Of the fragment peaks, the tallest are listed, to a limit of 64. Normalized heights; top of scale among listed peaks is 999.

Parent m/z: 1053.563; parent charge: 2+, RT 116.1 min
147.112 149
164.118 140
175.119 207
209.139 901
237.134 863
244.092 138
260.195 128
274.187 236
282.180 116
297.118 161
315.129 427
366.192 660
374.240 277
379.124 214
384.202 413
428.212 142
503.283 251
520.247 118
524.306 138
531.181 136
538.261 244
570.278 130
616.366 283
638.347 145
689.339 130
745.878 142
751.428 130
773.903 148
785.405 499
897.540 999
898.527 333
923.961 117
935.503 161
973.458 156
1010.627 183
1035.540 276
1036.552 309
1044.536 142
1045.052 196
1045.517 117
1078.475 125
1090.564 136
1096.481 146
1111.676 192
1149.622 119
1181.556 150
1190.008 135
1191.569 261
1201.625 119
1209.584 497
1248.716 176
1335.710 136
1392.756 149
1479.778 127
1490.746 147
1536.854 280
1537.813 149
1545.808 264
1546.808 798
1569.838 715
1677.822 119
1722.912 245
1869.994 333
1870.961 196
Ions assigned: 147.112 -> y1; 209.139 -> a2; 237.134 -> b2; 244.092 -> internal EN; 260.195 -> y2; 282.180 -> internal LPA; 366.192 -> b3-H2O; 374.240 -> y3; 384.202 -> b3; 503.283 -> y4; 524.306 -> internal PALLE; 570.278 -> b4; 616.366 -> y5; 638.347 -> internal PALLEN; 689.339 -> b13++; 745.878 -> b14++; 897.540 -> y8; 923.961 -> b17++; 935.503 -> y17++; 1010.627 -> y9; 1044.536 -> precursor-H2O++; 1045.052 -> precursor-NH3++; 1078.475 -> b10-H2O; 1096.481 -> b10; 1111.676 -> y10; 1191.569 -> b11-H2O; 1209.584 -> b11; 1248.716 -> y11; 1490.746 -> b14; 1536.854 -> y15; 1722.912 -> y16; 1869.994 -> y17
ID: HVFWGSGSHTLPALLENLK
Match confidence: confident, 99%
Monoisotopic mass: 2105.1058 Da
Intensity explained: 55%
Bond coverage: 13 of 18
From protein: Transferrin receptor protein 1 (TFRC, P02786)
Protein positions: 699-717

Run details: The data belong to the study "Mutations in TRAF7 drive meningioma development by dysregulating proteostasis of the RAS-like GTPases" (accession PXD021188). The sample was obtained from Homo sapiens. Experimental condition: material: primary meningeal cells; extract: tryptic digest, total proteome. The proteins underwent trypsin digestion. Acquisition instrument: Q Exactive HF.